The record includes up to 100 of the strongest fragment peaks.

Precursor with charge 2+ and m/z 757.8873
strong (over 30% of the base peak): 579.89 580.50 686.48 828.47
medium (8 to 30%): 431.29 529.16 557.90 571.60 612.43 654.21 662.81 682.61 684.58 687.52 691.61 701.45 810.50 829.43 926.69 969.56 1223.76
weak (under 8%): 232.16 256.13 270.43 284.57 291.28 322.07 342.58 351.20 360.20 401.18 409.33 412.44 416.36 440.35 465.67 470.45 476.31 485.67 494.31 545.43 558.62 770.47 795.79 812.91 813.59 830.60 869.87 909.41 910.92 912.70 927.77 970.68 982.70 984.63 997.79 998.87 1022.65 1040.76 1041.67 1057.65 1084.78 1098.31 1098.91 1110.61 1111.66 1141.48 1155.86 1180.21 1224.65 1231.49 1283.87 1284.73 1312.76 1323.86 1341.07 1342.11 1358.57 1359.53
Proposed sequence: GALDTAGVENRAQGR (99%)
Calculated monoisotopic mass: 1513.7597 Da | Explained intensity: 25% | Order not fixed by the main ion series: G1-D4, T5-A6, G7-E9, N10-R11, G14-R15
Fragment annotation: y2 = 232.16, y3 = 360.20, y4 = 431.29, b6 = 529.16, y11++ = 579.89, y6 = 701.45, y9-NH3 = 969.56, y9-NH3 isotope = 970.68

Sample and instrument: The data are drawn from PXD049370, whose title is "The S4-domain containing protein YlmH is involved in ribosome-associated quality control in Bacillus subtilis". The sample originates from Bacillus subtilis subsp. subtilis str. 168. Sample details: strain: 168; material: cells; medium: LB; extract: anti-FLAG affinity pull-down, in-gel tryptic digest. Digested with trypsin. Data were collected on Q Exactive Plus. Fragments were measured at unit resolution, so match them within 0.5 m/z.